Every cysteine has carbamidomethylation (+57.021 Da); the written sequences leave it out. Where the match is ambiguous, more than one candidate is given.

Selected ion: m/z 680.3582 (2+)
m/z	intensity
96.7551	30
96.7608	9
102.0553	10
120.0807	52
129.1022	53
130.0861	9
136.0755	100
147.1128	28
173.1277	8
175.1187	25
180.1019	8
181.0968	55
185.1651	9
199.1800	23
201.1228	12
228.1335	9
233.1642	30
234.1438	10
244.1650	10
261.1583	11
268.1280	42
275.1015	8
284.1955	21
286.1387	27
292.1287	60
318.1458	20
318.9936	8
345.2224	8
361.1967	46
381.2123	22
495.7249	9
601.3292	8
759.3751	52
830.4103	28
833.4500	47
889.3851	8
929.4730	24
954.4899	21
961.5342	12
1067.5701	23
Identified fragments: [(175.12, "y1"), (284.20, "b3"), (318.15, "int(GLM[Oxidation])"), (361.20, "y2"), (601.33, "b6"), (759.38, "y6"), (830.41, "y7"), (929.47, "y8")]
Proposed peptides: {"LGLM[Oxidation]VAPVSDWR": "99%"}
Mods: oxidation on M4; Chemical formula: C61H98N16O17S; Monoisotopic mass: 1358.7017 Da; Explained intensity: 22%; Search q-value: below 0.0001; Source protein: Uncharacterized protein (TRIADDRAFT_64278, B3S899); Location: 625-636; Order not shown by the fragments: L1-L3, P7-D10

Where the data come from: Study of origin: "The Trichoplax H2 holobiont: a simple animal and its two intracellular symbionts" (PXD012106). In terms of species, the sample is from Trichoplax sp. H2. Enzyme: trypsin. Acquired on Q Exactive with HCD.